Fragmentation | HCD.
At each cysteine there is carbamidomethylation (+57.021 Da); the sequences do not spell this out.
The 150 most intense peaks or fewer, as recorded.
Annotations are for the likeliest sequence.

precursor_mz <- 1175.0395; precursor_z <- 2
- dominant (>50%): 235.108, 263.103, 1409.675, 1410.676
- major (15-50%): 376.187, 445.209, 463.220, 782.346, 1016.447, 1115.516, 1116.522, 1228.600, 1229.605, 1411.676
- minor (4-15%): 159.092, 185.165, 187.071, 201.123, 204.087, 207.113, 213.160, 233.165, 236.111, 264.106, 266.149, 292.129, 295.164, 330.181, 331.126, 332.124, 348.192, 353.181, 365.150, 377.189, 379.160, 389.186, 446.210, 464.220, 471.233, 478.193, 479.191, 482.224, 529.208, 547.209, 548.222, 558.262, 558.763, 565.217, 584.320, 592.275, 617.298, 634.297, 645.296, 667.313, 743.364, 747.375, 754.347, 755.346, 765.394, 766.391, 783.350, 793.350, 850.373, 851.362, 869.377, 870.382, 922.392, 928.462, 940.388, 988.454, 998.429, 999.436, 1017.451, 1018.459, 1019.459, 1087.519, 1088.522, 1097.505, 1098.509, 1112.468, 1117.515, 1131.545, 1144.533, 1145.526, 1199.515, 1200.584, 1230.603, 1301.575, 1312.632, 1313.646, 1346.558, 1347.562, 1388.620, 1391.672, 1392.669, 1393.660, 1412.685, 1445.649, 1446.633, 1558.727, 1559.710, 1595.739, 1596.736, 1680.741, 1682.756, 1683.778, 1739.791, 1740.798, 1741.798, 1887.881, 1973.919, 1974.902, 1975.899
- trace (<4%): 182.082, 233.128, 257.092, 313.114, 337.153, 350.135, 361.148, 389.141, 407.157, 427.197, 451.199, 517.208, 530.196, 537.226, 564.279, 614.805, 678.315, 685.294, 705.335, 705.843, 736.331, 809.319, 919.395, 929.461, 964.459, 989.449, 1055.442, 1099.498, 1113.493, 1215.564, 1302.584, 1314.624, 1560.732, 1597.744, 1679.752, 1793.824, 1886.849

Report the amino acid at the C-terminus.
Tyrosine [Y].

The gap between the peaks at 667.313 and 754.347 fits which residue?
Observed difference: 87.034. Matching residue: serine (S). Residue mass: 87.032.

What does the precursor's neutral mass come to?
2348.064 Da, the result of (m/z minus 1.00728) times 2.

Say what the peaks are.
y1 at 182.082 | internal-VL-CO at 185.165 | internal-GE at 187.071 | internal-IS at 201.123 | internal-VL at 213.160 | a2 at 235.108 | a2 M+1 at 236.111 | b2 at 263.103 | b2 M+1 at 264.106 | internal-PPA at 266.149 | internal-SFG at 292.129 | y2 at 295.164 | internal-GSGE at 331.126 | a3 at 348.192 | internal-PPAS at 353.181 | b3 at 376.187 | b3 M+1 at 377.189 | internal-SFGS at 379.160 | b4-H2O at 445.209 | b4-H2O M+1 at 446.210 | b4 at 463.220 | b4 M+1 at 464.220 | internal-HSFV at 471.233 | internal-PPASE at 482.224 | internal-SEYH at 517.208 | b5-H2O at 592.275 | b6 at 667.313 | internal-PASEYH at 685.294 | y12 2+ at 705.335 | y12 2+ M+1 at 705.843 | b7-H2O at 736.331 | y6-H2O at 747.375 | b7 at 754.347 | b7 M+1 at 755.346 | y6 at 765.394 | y6 M+1 at 766.391 | b8-H2O at 793.350 | b9-H2O at 922.392 | y7 at 928.462 | y7 M+1 at 929.461 | b9 at 940.388 | y9 at 1144.533 | y10 at 1215.564 | y11 at 1312.632 | y11 M+1 at 1313.646 | y12-H2O at 1391.672 | y12-H2O M+1 at 1392.669 | y12-H2O M+2 at 1393.660 | y12 at 1409.675 | y12 M+1 at 1410.676 | y12 M+2 at 1411.676 | y12 M+3 at 1412.685 | y14 at 1595.739 | y14 M+1 at 1596.736 | y14 M+2 at 1597.744 | y15 at 1682.756 | y16 at 1739.791 | y16 M+1 at 1740.798 | y16 M+2 at 1741.798 | y17 at 1886.849 | y18 at 1973.919

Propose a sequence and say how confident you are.
DFISFGSGEPPASEYHSFVLY
ID confidence: 99%
Runners-up: nothing close

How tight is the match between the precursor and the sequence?
Using the theoretical m/z of 1175.0391, one obtains an error of +0.3 ppm.

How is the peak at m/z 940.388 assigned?
The identity of the m/z 940.388 peak is b9: the first 9 residues (DFISFGSGE), charge 1+.

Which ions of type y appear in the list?
y1, y2, y6, y7, y9, y10, y11, y12, y14, y15, y16, y17 and y18.

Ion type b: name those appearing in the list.
b2, b3, b4, b6, b7 and b9.